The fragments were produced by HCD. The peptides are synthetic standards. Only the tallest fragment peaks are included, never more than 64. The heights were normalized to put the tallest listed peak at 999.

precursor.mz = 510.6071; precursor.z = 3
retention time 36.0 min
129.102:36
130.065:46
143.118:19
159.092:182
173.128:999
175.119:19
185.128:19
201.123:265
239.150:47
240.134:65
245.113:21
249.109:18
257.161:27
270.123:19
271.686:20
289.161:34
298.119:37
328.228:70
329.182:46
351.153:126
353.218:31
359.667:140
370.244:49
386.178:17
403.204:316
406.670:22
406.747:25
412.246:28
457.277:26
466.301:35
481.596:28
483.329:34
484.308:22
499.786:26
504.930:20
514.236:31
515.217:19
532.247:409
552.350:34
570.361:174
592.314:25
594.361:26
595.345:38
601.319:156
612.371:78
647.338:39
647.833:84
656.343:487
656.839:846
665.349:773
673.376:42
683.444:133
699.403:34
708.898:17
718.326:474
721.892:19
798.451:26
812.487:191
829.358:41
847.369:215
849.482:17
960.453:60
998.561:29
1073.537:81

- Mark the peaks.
  175.12: y1
289.16: y2
403.20: y3
532.25: y4
718.33: y5
359.67: y5^2
847.37: y6
960.45: y7
1073.54: y8
601.32: y9^2
665.35: y10^2
721.89: y11^2
481.60: y11^3
201.12: b2
329.18: b3
457.28: b4
570.36: b5
683.44: b6
812.49: b7
406.75: b7^2
998.56: b8
499.79: b8^2
386.18: y3-NH3
514.24: y4-H2O
515.22: y4-NH3
351.15: y5-NH3^2
829.36: y6-H2O
592.31: y9-H2O^2
656.34: y10-H2O^2
656.84: y10-NH3^2
552.35: b5-H2O
173.13: a2
504.93: prec-NH3^3
257.16: QK internal
370.24: IQK internal
483.33: IQKL internal
159.09: Imm-W

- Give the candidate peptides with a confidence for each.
  SIQKLIEWENNR
Probability correct: 0.99
Other contenders: none